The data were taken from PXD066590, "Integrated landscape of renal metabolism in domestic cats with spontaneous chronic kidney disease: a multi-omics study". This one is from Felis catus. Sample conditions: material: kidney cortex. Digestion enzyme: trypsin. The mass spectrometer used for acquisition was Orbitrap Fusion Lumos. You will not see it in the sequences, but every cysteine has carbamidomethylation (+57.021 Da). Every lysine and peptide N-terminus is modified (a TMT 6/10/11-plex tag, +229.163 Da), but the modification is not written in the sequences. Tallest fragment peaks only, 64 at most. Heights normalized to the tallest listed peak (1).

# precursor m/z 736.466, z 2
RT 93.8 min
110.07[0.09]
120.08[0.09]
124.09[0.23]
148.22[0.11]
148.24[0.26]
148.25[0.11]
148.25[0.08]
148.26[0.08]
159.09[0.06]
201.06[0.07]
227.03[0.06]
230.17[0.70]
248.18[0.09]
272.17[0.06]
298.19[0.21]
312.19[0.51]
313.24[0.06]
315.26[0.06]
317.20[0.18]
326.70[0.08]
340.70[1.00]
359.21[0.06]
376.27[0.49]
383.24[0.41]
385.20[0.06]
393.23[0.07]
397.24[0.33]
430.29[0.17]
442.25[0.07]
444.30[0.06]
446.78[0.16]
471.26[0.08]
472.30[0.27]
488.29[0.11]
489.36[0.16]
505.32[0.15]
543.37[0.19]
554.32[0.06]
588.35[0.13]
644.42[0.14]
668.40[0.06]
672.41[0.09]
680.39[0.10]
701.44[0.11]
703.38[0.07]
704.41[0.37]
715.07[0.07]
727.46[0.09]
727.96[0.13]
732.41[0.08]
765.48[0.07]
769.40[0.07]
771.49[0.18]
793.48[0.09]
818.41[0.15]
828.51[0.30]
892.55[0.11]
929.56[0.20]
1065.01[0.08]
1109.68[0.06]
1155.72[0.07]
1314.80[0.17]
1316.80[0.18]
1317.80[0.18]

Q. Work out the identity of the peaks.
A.
- y1 +K, 376.27
- y2 +L, 489.36
- y5 +PGQ, 771.49
- y6 +G, 828.51
- y7 +T, 929.56
- y9 +LL, 1155.72
- b1 +S, 317.20
- b2 +L, 430.29
- b3 +L, 543.37
- b4 +T, 644.42
- b5 +G, 701.44
- precursor-H2O++, 727.46
- precursor-NH3++, 727.96
- tag ion, 230.17

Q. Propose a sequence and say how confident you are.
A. SLLTGPGQLK (prob. 0.99)

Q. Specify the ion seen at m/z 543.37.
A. The ion at m/z 543.37 is b3, corresponding to the first 3 residues (SLL), charge 1+.

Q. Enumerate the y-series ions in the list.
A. y1, y2, y5, y6, y7 and y9.